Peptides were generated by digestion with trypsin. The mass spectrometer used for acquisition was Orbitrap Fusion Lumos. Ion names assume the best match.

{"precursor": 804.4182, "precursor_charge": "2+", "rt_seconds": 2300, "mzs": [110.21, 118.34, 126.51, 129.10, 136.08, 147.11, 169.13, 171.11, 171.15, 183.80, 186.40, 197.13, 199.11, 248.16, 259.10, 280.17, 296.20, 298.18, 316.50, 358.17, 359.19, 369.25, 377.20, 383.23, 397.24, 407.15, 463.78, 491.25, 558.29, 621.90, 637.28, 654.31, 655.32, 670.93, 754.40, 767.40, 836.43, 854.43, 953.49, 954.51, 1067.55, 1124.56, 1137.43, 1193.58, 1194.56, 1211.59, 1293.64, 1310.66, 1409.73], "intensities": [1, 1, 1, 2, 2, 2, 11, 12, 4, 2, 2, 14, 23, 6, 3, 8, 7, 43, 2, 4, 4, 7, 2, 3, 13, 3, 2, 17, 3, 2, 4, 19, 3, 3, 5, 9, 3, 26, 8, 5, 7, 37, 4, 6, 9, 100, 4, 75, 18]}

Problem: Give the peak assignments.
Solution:
y11 1211.59
y12 1310.66
b3 298.18
y10 1124.56
y7 854.43
b2 199.11
y5 654.31
y13 1409.73
y4 491.25
int(PV) 197.13
b4 397.24
a2 171.11
int(PV-28) 169.13
y6 767.40
y11-17 1194.56
y8 953.49
b3-18 280.17
a4 369.25
int(PVV) 296.20
y9 1067.55
y2 248.16
y11-18 1193.58
y12-17 1293.64
y5-17 637.28
y3-18 359.19
int(VSGN) 358.17
int(PVVS) 383.23
int(SGN) 259.10
int(YNE) 407.15
y3 377.20
Y immonium 136.08
y1 147.11
y1-18 129.10

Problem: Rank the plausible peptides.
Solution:
1) TPVVSGNVSLYNETK (high)

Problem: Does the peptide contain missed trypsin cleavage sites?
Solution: No missed sites.

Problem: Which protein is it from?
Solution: Phosphoribosylformylglycinamidine synthase subunit PurL (purL, P65900), residues 527 to 541.